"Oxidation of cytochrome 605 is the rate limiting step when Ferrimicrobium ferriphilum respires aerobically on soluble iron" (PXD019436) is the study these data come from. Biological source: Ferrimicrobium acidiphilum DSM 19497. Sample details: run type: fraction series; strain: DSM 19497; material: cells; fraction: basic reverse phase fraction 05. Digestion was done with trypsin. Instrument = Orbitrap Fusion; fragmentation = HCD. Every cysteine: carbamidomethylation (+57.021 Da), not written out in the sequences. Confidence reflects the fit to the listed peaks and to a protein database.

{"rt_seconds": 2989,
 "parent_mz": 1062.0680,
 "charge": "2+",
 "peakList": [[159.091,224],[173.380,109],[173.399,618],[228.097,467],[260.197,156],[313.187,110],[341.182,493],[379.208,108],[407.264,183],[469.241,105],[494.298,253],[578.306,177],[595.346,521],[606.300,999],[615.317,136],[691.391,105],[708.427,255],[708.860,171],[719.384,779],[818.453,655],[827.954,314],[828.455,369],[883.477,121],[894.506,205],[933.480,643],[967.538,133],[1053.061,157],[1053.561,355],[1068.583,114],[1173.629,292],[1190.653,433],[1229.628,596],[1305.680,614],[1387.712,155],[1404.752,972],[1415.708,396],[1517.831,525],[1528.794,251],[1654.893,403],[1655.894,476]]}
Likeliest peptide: [+27.9949]-QALQHLVDQPAWITSFLK
Estimated confidence: 0.85
Next best: none close
Modified residues: formylation on the N-terminus
Molecular formula: C99H151N25O27
Share of listed intensity explained: 91%
Cleavages seen: 13 of 17
Observed mass: 2122.121 Da
Labelled peaks: 260.197 [y2]; 407.264 [y3]; 494.298 [y4]; 595.346 [y5]; 708.427 [y6]; 894.506 [y7]; 1190.653 [y10]; 1305.680 [y11]; 1404.752 [y12]; 1517.831 [y13]; 1654.893 [y14]; 827.954 [y14^2]; 228.097 [b2]; 341.182 [b3]; 469.241 [b4]; 606.300 [b5]; 719.384 [b6]; 818.453 [b7]; 933.480 [b8]; 1229.628 [b11]; 615.317 [b11^2]; 1415.708 [b12]; 1528.794 [b13]; 1173.629 [y10-NH3]; 313.187 [a3]; 578.306 [a5]; 691.391 [a6]; 1387.712 [a12]; 1053.061 [precursor-H2O^2]; 1053.561 [precursor-NH3^2]; 379.208 [internal-LQH]; 159.091 [imm. W]; 828.455 [y14^2 iso1]; 1655.894 [y14 iso1]